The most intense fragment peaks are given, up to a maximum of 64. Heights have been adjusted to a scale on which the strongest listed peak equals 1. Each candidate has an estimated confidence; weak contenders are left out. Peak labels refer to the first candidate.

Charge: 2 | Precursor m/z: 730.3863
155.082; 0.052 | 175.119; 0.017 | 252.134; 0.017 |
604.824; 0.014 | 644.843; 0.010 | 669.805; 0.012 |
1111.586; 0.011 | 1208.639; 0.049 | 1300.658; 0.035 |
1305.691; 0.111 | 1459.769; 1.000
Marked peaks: {"1459.769": "prec+", "1305.691": "y12+", "155.082": "b2+", "1208.639": "y11+", "252.134": "b3+", "175.119": "y1+", "604.824": "y11++", "1111.586": "y10+"}
Possible identities:
1. GPPPPPTASEPTRR - 90%
PTMs: none; Formula: C63H102N20O20; Monoisotopic mass: 1458.7579 Da; Bonds covered: 4 of 13; Precursor neutral mass: 1458.758 Da

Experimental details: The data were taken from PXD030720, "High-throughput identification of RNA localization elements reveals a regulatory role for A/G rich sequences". The sample comes from Mus musculus. For digestion, trypsin was used. Spectra were acquired on Q Exactive HF. Peaks come from MaxQuant's processed lists, in which most multiply charged fragments are given as 1+.